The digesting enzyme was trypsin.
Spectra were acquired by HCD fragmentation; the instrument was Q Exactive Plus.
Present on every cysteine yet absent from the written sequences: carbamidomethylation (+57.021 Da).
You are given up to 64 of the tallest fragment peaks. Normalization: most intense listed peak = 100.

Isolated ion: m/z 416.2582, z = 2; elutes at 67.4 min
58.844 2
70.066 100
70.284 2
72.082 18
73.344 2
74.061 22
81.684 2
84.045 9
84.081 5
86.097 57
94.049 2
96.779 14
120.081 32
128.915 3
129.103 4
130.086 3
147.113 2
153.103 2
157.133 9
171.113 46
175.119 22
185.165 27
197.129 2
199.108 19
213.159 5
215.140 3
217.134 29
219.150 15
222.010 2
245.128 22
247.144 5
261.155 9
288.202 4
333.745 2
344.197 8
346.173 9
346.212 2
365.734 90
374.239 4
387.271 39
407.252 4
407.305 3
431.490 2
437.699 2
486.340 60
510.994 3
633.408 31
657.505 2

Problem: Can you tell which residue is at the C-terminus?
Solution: Arginine, written R.

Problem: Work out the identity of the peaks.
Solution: {"175.119": "y_1 +R", "288.202": "y_2 +I", "387.271": "y_3 +V", "486.340": "y_4 +V", "633.408": "y_5 +F", "365.734": "y_6(2+) +P", "199.108": "b_2 +TP", "346.173": "b_3 +F", "74.061": "a_1", "171.113": "a_2", "407.252": "precursor-H2O(2+)", "185.165": "int(VI-CO)", "213.159": "int(VI)", "217.134": "int(PF-CO)", "219.150": "int(FV-CO)", "245.128": "int(PF)", "247.144": "int(FV)", "344.197": "int(PFV)", "346.212": "int(FVV)", "70.066": "imm P", "72.082": "imm V", "86.097": "imm L/I", "120.081": "imm F"}

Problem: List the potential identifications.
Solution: TPFVVIR 0.99

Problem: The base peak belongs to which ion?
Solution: m/z 70.066 is assigned as imm P, that is, the immonium ion of proline.

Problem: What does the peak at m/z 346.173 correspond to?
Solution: The m/z 346.173 peak is b_3, meaning the first 3 residues (TPF), charge 1+.